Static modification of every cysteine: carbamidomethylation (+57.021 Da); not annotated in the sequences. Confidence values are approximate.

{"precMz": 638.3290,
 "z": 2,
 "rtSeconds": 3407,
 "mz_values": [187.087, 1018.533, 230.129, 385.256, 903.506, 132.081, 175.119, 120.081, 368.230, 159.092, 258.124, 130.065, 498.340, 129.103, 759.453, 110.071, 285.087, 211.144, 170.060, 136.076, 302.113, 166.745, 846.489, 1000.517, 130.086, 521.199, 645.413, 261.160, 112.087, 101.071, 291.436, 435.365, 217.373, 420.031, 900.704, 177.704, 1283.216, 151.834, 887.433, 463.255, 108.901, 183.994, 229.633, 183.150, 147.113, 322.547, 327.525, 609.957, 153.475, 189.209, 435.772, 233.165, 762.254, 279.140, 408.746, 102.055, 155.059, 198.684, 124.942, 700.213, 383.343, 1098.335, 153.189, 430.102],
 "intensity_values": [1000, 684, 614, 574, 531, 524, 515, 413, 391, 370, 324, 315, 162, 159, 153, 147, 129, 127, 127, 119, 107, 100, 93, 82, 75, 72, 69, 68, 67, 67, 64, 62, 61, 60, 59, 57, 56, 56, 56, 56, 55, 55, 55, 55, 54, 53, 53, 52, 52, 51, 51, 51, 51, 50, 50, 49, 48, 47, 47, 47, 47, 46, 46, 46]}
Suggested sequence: AWDGSNFLPLR (99%)
Mods: none; Chemical formula: C59H86N16O16; Calculated mass: 1274.6408 Da; Intensity explained: 55%; From protein: Guanine nucleotide-exchange factor SEC12 (PREB, Q9HCU5); Position in protein: 284-294; Neutral mass: 1274.643 Da
Assigned peaks: [(112.087, "immonium R-17"), (120.081, "immonium F"), (159.092, "immonium W"), (175.119, "y1"), (183.150, "int(LP-28)"), (211.144, "int(LP)"), (230.129, "a2"), (233.165, "int(FL-28)"), (258.124, "b2"), (261.160, "int(FL)"), (302.113, "int(WD)"), (368.230, "y3-17"), (385.256, "y3"), (498.340, "y4"), (645.413, "y5"), (759.453, "y6"), (846.489, "y7"), (903.506, "y8"), (1000.517, "y9-18"), (1018.533, "y9")]

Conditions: The sample comes from Homo sapiens. The sample: clinical group: histologically normal; time: adult; material: natural killer cells; extract: basic reversed-phase peptide fractionation; method: basic reversed-phase fractionation, LTQ Orbitrap Velos; fraction: 07. For these spectra the fragmentation method was HCD.